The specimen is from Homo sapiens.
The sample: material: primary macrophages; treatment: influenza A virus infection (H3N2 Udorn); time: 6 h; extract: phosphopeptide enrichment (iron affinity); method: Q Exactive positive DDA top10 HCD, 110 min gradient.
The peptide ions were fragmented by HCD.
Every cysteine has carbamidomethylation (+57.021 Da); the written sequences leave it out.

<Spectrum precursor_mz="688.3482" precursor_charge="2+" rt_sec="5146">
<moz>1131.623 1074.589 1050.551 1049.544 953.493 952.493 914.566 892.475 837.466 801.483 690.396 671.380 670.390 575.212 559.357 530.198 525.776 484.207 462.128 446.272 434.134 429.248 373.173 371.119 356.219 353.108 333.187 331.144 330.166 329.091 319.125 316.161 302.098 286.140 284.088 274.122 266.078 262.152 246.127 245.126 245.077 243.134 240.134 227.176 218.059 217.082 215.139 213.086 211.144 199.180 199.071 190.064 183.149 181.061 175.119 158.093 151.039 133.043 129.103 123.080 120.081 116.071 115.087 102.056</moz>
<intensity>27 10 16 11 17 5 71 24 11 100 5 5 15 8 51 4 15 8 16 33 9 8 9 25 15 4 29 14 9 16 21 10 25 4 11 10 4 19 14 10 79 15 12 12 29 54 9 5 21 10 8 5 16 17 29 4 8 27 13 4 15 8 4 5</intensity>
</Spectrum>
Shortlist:
1. DEGCLIEILASR (99%)
Bonds covered: 9 of 11
Protein match: Annexin A4 (ANXA4, P09525)
Residues: 105-116
Protein's organism: Homo sapiens
Precursor neutral mass: 1374.682 Da
Residues whose order the peaks leave open: D1-E2, I6-E7
Labelled peaks: {"801.483": "y7", "245.077": "b2", "914.566": "y8", "217.082": "a2", "559.357": "y5", "446.272": "y4", "175.119": "y1", "333.187": "y3", "218.059": "GC internal", "1131.623": "y10", "133.043": "immonium C(cam)", "302.098": "b3", "262.152": "y2", "462.128": "b4", "243.134": "IE internal", "670.390": "y6-H2O", "356.219": "LIE internal", "331.144": "GCL internal", "246.127": "CL-CO internal", "227.176": "LI internal", "284.088": "b3-H2O", "199.180": "LI-CO internal", "245.126": "y2-NH3", "316.161": "y3-NH3", "274.122": "CL internal", "1074.589": "y9", "215.139": "IE-CO internal", "434.134": "a4", "429.248": "y4-NH3", "575.212": "b5", "102.056": "immonium E", "190.064": "GC-CO internal", "158.093": "y1-NH3"}